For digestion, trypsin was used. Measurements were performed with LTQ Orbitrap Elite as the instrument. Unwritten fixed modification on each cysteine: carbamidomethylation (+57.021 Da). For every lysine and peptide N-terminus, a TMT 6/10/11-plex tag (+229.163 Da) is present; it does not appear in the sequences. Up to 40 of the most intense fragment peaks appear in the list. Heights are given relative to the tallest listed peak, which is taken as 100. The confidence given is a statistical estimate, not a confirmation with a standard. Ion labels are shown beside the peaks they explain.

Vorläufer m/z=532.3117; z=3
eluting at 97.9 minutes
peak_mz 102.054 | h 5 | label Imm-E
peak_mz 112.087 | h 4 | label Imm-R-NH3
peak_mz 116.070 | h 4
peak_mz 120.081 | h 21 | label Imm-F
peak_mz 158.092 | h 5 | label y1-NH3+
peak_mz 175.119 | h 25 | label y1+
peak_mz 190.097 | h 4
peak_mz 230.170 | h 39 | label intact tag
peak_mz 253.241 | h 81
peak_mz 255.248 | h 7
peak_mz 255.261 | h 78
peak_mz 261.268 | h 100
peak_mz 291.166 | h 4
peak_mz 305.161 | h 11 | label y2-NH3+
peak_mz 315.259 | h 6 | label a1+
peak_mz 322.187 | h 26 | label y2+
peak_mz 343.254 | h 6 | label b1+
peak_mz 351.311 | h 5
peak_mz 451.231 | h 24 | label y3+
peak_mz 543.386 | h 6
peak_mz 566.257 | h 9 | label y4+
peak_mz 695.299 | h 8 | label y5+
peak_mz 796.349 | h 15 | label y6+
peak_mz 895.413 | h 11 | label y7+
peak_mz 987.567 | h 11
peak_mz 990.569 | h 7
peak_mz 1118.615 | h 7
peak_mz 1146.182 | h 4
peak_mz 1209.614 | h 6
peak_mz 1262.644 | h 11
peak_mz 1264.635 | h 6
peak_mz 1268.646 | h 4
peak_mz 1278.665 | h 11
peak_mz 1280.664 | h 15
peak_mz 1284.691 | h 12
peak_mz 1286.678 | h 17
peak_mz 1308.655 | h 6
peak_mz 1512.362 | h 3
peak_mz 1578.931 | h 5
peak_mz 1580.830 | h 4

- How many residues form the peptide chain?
  It contains 9 residues.

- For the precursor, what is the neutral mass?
  Computed: 1593.913 Da. Method: (m/z − 1.00728) × 3.

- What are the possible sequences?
  LKVTEDEFR (confident, 99%)

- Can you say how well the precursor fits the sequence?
  Error 0.0 ppm vs. calculated m/z 532.3117.